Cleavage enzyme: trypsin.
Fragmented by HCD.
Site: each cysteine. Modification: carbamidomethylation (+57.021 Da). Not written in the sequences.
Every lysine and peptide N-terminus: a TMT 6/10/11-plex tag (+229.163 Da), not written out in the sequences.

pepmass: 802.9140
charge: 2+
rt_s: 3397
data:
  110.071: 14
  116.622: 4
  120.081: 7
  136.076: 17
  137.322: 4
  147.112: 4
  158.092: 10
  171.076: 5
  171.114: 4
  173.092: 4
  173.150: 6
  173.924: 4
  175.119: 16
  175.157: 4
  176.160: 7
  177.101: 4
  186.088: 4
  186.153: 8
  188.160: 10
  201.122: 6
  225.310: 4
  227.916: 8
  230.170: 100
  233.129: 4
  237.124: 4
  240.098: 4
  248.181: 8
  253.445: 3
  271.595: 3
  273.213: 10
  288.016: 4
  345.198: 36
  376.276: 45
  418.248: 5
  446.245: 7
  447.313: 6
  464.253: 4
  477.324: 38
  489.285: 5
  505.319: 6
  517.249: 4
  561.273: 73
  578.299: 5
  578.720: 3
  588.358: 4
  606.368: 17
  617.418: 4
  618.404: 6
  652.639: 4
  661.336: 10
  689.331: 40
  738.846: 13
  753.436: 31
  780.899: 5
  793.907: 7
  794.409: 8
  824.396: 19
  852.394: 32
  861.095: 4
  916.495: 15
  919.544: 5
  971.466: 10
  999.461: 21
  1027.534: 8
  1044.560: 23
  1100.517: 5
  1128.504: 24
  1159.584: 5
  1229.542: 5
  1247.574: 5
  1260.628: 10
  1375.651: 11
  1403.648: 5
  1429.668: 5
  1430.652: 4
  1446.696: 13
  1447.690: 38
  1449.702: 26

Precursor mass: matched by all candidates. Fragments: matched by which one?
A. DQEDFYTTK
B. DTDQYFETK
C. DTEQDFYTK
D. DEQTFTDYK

Result: B, DTDQYFETK.

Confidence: firm
Identified fragments: imm(F) = 120.081, imm(Y) = 136.076, intact tag = 230.170, b1 = 345.198, y1 = 376.276, a2 = 418.248, b2 = 446.245, y2 = 477.324, b3 = 561.273, y3-H2O = 588.358, y3 = 606.368, a4 = 661.336, b4 = 689.331, y4 = 753.436, prec-H2O++ = 793.907, prec-NH3++ = 794.409, a5 = 824.396, b5 = 852.394, y5 = 916.495, a6 = 971.466, b6 = 999.461, y6-NH3 = 1027.534, y6 = 1044.560, a7 = 1100.517, b7 = 1128.504, y7 = 1159.584, y8 = 1260.628